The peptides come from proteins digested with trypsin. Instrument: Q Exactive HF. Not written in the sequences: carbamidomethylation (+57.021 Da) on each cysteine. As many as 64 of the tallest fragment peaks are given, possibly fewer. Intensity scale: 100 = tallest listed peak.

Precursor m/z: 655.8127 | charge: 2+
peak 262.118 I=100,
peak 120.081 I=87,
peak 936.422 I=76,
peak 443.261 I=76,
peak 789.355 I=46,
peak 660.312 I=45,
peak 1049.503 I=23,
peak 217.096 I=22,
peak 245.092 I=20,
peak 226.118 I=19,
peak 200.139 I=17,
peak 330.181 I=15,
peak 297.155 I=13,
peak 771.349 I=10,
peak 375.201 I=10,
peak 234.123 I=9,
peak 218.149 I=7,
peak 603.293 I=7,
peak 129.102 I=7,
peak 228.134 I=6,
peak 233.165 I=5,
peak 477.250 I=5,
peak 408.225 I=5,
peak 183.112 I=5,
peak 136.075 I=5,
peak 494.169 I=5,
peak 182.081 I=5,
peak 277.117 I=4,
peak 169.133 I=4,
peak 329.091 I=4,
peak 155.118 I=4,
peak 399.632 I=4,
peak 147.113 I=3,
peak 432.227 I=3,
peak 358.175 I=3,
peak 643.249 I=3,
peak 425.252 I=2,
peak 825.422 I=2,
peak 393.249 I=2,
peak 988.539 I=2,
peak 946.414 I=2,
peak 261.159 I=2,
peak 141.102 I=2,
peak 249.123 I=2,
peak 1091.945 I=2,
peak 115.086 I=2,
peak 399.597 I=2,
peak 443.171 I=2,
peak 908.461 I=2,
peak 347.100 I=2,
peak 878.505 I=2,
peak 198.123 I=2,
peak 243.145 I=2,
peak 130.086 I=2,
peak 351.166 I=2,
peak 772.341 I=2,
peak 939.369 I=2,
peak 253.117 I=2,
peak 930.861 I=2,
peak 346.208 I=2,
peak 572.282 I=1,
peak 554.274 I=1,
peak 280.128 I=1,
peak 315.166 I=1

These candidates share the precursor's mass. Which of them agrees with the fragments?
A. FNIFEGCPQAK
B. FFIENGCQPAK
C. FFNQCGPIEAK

Pick A, FNIFEGCPQAK. Matched b and y ions per candidate: 11 for A, 6 for B and 2 for C.

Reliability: 0.99
Peak labels: 147.113 y1; 218.149 y2; 346.208 y3; 443.261 y4; 603.293 y5; 660.312 y6; 789.355 y7; 936.422 y8; 1049.503 y9; 262.118 b2; 375.201 b3; 129.102 y1-H2O; 130.086 y1-NH3; 200.139 y2-H2O; 425.252 y4-H2O; 771.349 y7-H2O; 245.092 b2-NH3; 358.175 b3-NH3; 234.123 a2; 198.123 internal-PQ-CO; 226.118 internal-PQ; 228.134 internal-NI; 233.165 internal-IF-CO; 249.123 internal-FE-CO; 261.159 internal-IF; 277.117 internal-FE; 297.155 internal-PQA; 329.091 internal-EGC-H2O; 347.100 internal-EGC; 443.171 internal-GCPQ; 494.169 internal-FEGC; 120.081 immonium F